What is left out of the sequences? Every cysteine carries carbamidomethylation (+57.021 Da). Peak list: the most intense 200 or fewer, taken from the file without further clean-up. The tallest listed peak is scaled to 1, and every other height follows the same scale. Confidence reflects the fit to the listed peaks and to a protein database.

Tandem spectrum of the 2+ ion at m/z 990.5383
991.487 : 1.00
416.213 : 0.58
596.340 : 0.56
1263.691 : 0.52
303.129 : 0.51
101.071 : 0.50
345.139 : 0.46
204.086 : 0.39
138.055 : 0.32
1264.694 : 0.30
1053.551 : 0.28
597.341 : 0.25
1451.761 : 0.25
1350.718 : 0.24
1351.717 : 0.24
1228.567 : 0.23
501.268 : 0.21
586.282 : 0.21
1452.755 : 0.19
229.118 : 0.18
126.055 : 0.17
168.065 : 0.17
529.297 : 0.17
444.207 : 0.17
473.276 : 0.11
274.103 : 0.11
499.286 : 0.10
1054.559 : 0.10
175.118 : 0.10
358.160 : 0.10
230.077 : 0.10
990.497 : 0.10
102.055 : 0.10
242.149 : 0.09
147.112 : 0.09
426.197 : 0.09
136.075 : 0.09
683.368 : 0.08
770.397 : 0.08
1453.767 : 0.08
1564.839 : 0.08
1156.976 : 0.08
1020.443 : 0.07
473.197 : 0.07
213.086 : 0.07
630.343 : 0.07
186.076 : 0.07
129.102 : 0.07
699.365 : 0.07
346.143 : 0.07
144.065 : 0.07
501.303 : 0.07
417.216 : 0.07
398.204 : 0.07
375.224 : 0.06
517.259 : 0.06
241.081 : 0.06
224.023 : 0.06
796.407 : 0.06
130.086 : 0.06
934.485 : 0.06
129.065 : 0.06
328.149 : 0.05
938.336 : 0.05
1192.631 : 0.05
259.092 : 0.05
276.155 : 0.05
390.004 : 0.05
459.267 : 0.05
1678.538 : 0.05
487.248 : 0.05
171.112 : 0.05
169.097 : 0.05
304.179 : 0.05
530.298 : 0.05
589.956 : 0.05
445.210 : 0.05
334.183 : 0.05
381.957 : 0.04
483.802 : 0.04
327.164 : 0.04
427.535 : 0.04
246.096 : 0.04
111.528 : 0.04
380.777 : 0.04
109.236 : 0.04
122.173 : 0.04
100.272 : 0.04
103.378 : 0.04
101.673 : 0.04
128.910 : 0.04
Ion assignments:
- y1, 147.112
- y5, 499.286
- y6, 596.340
- y7, 683.368
- y8, 770.397
- y11, 1053.551
- y13, 1263.691
- y14, 1350.718
- y15, 1451.761
- y16, 1564.839
- b3, 303.129
- b4, 416.213
- b5, 529.297
- b6, 630.343
- y1-H2O, 129.102
- y1-NH3, 130.086
- b4-H2O, 398.204
- b7-H2O, 699.365
- b8-H2O, 796.407
- a5, 501.303
- imm(Q), 101.071
- b4 13C, 417.216
- b5 13C, 530.298
- y6 13C, 597.341
- y11 13C, 1054.559
- y13 13C, 1264.694
- y14 13C, 1351.717
- y15 13C, 1452.755
- y15 13C2, 1453.767
Best candidate: SSQIITSPLPSVSSPPPASK, almost certain, 99%
Mods: none; Source protein: Phosphatidylinositol 3-kinase catalytic subunit type 3 (PIK3C3, Q8NEB9); Taxon: Homo sapiens; Neutral mass: 1979.062 Da; Residues whose order the peaks leave open: S1-Q3, P8-L9, P10-V12, P16-S19

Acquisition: Sampled organism(s): Homo sapiens. Sample conditions: method: strong cation exchange fractionation; extract: strong cation exchange peptide fraction; fraction: SCX fraction 2. Ion dissociation was performed by HCD.